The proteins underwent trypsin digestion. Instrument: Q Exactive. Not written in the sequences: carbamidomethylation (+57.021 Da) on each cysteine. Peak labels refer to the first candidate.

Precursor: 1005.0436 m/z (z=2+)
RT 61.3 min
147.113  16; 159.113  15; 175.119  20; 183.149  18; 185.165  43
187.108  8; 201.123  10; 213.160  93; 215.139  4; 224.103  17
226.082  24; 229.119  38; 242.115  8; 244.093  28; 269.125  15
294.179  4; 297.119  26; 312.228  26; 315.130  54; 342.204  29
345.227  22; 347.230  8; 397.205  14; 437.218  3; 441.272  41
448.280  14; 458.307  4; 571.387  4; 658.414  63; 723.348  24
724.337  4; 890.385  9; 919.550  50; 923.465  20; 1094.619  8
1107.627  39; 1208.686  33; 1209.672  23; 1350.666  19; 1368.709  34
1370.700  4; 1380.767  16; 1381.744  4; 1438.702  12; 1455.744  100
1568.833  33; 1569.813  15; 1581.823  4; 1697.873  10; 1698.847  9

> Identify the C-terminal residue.
It is arginine (R).

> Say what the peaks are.
y1 +R	175.119
y3 +AV	345.227
y4 +I	458.307
y5 +L	571.387
y8 +PNH	919.550
y10 +TS	1107.627
y11 +T	1208.686
y12 +C	1368.709
y13 +S	1455.744
y14 +I	1568.833
y15 +E	1697.873
b2 +VI	213.160
b3 +V	312.228
b4 +E	441.272
b13	1438.702
a2	185.165
internal-IS	201.123
internal-VE	229.119
internal-IVE	342.204

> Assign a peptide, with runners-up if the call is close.
VIVEISCTTSPNHLIAVR 0.99

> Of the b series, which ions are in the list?
b2, b3, b4 and b13.